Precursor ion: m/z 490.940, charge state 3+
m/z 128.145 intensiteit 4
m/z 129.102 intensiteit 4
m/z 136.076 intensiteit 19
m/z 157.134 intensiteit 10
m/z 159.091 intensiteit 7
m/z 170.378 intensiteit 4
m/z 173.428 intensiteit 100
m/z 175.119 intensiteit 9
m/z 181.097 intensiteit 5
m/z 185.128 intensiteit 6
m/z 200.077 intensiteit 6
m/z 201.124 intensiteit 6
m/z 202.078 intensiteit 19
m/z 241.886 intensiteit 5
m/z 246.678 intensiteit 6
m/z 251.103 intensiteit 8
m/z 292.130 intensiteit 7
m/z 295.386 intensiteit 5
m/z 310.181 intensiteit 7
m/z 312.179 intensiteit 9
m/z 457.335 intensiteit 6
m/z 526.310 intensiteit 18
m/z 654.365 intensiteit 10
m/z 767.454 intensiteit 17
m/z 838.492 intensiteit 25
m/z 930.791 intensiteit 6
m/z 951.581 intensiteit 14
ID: LDYQIALQTLHR [almost certain]
PTMs: none; Molecular formula: C66H107N19O19; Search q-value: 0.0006; Neutral mass: 1469.798 Da; Order not fixed by the main ion series: L1-Q4, T9-L10
Identified fragments: 136.076 [immonium Y]; 175.119 [y(1)]; 201.124 [a(2)]; 312.179 [y(2)]; 526.310 [y(4)]; 654.365 [y(5)]; 767.454 [y(6)]; 838.492 [y(7)]; 951.581 [y(8)]

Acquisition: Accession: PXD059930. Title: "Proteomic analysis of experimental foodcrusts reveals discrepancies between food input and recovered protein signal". The protease here was trypsin. Instrument used: Orbitrap Fusion. Fragmentation used: HCD.